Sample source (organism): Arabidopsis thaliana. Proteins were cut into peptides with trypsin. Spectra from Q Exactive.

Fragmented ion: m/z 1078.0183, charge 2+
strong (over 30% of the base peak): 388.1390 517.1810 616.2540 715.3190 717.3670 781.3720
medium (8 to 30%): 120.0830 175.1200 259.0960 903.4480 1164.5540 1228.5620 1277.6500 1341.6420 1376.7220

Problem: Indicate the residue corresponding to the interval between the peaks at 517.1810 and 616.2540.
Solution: Observed 99.0730, residue mass 99.0684, matched to valine (V).

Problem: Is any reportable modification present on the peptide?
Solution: The answer is yes: acetylation on the N-terminus and oxidation on M14.

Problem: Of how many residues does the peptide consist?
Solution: It has 18 residues.

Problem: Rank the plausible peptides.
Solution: [+42.0106]-SEEEVVVLNFWPSM[+15.9949]FGAR
How sure: 99%

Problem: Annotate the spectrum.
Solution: 175.12 [y1], 781.37 [y7], 1228.56 [y10], 1341.64 [y11], 259.10 [b2], 388.14 [b3], 517.18 [b4], 616.25 [b5], 715.32 [b6], 903.45 [y8-CH4SO], 1277.65 [y11-CH4SO], 1376.72 [y12-CH4SO], 120.08 [Imm-F]

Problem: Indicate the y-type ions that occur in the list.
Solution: y1, y7, y10 and y11.

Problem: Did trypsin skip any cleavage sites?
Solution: No missed cleavages.